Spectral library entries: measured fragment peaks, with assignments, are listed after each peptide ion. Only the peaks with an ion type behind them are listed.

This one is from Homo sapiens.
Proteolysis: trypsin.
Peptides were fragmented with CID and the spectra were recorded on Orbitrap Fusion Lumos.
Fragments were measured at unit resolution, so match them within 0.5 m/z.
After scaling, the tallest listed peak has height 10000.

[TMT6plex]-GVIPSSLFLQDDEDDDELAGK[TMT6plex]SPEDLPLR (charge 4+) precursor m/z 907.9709
• mz 386.51; rel_int 4397; ann b2
• mz 499.53; rel_int 6982; ann b3
• mz 839.63; rel_int 6577; ann y7
• mz 883.51; rel_int 4282; ann b7
• mz 926.51; rel_int 4421; ann y8
• mz 1000.00; rel_int 5205; ann y16 2+
• mz 1121.99; rel_int 8853; ann y18 2+
• mz 1180.02; rel_int 10000; ann y19 2+
• mz 1243.94; rel_int 4351; ann y20 2+
• mz 1300.14; rel_int 4644; ann y21 2+
• mz 1396.00; rel_int 5063; ann b22 2+
Confidence in the match: 99%

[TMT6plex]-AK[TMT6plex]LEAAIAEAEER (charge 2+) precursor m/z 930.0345
• mz 304.16; rel_int 3021; ann y2
• mz 504.25; rel_int 5390; ann y4
• mz 522.02; rel_int 3607; ann b6 2+
• mz 578.37; rel_int 2559; ann b7 2+
• mz 613.87; rel_int 2756; ann b8 2+
• mz 658.49; rel_int 4605; ann b2
• mz 678.40; rel_int 5233; ann b9 2+
• mz 704.34; rel_int 3338; ann y6
• mz 713.96; rel_int 4022; ann b10 2+
• mz 771.52; rel_int 3302; ann b3
• mz 778.44; rel_int 3820; ann b11 2+
• mz 779.85; rel_int 4268; ann y12 2+
• mz 817.39; rel_int 2578; ann y7
• mz 888.58; rel_int 2699; ann y8
• mz 921.18; rel_int 3932; ann p-H2O 2+
• mz 959.54; rel_int 6244; ann y9
• mz 971.62; rel_int 4246; ann b5
• mz 1042.65; rel_int 4515; ann b6
• mz 1088.51; rel_int 5409; ann y10
• mz 1155.77; rel_int 5249; ann b7
• mz 1201.62; rel_int 4308; ann y11
• mz 1226.87; rel_int 2545; ann b8
• mz 1355.80; rel_int 10000; ann b9
• mz 1426.88; rel_int 1280; ann b10
• mz 1555.88; rel_int 7909; ann b11
• mz 1684.91; rel_int 4571; ann b12
Confidence in the match: 99%